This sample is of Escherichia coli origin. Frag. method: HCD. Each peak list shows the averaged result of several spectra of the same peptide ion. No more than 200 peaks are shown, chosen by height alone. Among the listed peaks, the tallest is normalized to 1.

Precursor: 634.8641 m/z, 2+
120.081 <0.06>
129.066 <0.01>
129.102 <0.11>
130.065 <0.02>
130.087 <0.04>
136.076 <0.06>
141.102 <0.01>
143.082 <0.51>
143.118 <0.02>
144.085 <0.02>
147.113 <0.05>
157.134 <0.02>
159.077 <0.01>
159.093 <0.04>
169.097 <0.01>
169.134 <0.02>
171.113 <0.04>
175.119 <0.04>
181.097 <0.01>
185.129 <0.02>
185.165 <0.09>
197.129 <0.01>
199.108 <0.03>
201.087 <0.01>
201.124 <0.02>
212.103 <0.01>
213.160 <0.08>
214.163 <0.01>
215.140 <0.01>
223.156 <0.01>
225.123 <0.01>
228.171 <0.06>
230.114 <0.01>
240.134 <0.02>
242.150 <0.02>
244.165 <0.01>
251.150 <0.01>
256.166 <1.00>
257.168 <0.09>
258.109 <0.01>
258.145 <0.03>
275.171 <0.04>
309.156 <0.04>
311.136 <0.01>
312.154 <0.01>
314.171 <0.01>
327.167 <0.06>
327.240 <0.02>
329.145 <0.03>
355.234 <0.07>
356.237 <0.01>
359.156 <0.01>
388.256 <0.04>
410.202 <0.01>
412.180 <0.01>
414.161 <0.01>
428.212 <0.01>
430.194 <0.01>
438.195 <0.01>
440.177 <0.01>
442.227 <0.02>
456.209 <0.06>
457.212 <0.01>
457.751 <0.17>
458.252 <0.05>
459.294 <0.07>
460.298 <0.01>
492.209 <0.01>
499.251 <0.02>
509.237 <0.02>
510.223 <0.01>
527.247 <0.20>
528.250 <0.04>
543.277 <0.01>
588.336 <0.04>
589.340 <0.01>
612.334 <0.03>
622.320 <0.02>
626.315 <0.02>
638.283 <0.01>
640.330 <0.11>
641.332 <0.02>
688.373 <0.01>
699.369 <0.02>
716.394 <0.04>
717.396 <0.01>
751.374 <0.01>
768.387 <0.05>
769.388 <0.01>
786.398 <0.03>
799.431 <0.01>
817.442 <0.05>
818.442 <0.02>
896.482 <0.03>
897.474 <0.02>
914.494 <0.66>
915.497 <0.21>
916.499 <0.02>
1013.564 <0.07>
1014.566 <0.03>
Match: [+43.0058]-VLVPTQEAIQK
Assignment confidence: 0.99
Modifications: carbamylation on the N-terminus
Backbone bonds with an ion: 10 of 10
Order not fixed by the main ion series: none
Fragment assignments: 147.113: y1 | 275.171: y2 | 388.256: y3 | 459.294: y4 | 588.336: y5 | 716.394: y6 | 817.442: y7 | 914.494: y8 | 457.751: y8^2 | 1013.564: y9 | 143.082: b1 | 256.166: b2 | 355.234: b3 | 129.102: y1-H2O | 130.087: y1-NH3 | 258.145: y2-NH3 | 699.369: y6-NH3 | 799.431: y7-H2O | 896.482: y8-H2O | 897.474: y8-NH3 | 228.171: a2 | 327.240: a3 | 157.134: internal-AI-CO | 169.134: internal-VP-CO | 171.113: internal-PT-CO | 181.097: internal-PT-H2O | 185.129: internal-AI | 185.165: internal-LV-CO | 197.129: internal-VP | 199.108: internal-PT | 201.087: internal-EA | 212.103: internal-TQ-H2O | 213.160: internal-LV | 230.114: internal-TQ | 242.150: internal-IQ | 258.109: internal-QE | 309.156: internal-PTQ-H2O | 311.136: internal-QEA-H2O | 314.171: internal-EAI | 327.167: internal-PTQ | 329.145: internal-QEA | 359.156: internal-TQE | 430.194: internal-TQEA | 442.227: internal-QEAI | 456.209: internal-PTQE | 527.247: internal-PTQEA | 640.330: internal-PTQEAI | 144.085: b1+i | 214.163: internal-LV+i | 257.168: b2+i | 356.237: b3+i | 457.212: internal-PTQE+i | 458.252: y8^2+i | 460.298: y4+i | 528.250: internal-PTQEA+i | 589.340: y5+i | 641.332: internal-PTQEAI+i | 717.396: y6+i | 818.442: y7+i | 915.497: y8+i | 916.499: y8+2i | 1014.566: y9+i